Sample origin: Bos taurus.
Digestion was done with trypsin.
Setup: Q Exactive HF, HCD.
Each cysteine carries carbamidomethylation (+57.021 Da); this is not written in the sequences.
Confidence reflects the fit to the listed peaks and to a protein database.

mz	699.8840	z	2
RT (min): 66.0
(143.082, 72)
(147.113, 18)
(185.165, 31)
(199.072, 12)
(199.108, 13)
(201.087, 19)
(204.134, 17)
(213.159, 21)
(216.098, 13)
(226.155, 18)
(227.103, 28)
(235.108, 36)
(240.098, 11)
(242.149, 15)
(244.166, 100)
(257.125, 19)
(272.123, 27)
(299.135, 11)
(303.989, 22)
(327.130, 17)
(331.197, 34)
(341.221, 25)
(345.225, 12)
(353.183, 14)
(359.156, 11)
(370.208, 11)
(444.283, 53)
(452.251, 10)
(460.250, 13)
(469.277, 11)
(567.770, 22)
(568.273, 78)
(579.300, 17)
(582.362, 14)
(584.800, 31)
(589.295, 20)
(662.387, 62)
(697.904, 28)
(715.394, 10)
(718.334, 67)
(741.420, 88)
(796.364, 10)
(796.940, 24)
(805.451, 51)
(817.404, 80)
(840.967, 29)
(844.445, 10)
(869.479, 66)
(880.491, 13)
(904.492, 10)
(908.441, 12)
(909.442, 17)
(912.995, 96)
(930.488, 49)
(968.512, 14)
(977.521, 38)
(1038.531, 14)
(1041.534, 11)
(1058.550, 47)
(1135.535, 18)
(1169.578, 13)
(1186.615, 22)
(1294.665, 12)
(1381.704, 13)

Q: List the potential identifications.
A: VLQQLVEEDRLG, probability 99%

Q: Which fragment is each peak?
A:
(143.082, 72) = none
(147.113, 18) = none
(185.165, 31) = a2
(199.072, 12) = none
(199.108, 13) = none
(201.087, 19) = none
(204.134, 17) = none
(213.159, 21) = b2
(216.098, 13) = none
(226.155, 18) = none
(227.103, 28) = none
(235.108, 36) = none
(240.098, 11) = none
(242.149, 15) = none
(244.166, 100) = none
(257.125, 19) = none
(272.123, 27) = none
(299.135, 11) = none
(303.989, 22) = none
(327.130, 17) = none
(331.197, 34) = none
(341.221, 25) = b3
(345.225, 12) = y3
(353.183, 14) = none
(359.156, 11) = none
(370.208, 11) = internal-LQQ
(444.283, 53) = none
(452.251, 10) = b4-NH3
(460.250, 13) = y4
(469.277, 11) = b4
(567.770, 22) = none
(568.273, 78) = none
(579.300, 17) = none
(582.362, 14) = b5
(584.800, 31) = y10-H2O^2
(589.295, 20) = y5
(662.387, 62) = none
(697.904, 28) = none
(715.394, 10) = none
(718.334, 67) = y6
(741.420, 88) = none
(796.364, 10) = none
(796.940, 24) = none
(805.451, 51) = none
(817.404, 80) = y7
(840.967, 29) = none
(844.445, 10) = none
(869.479, 66) = none
(880.491, 13) = none
(904.492, 10) = none
(908.441, 12) = none
(909.442, 17) = none
(912.995, 96) = none
(930.488, 49) = y8
(968.512, 14) = none
(977.521, 38) = none
(1038.531, 14) = none
(1041.534, 11) = y9-NH3
(1058.550, 47) = y9
(1135.535, 18) = none
(1169.578, 13) = y10-NH3
(1186.615, 22) = y10
(1294.665, 12) = none
(1381.704, 13) = none

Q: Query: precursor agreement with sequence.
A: A theoretical m/z of 699.8830 puts the error at +1.4 ppm.

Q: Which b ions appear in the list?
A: b2, b3, b4 and b5.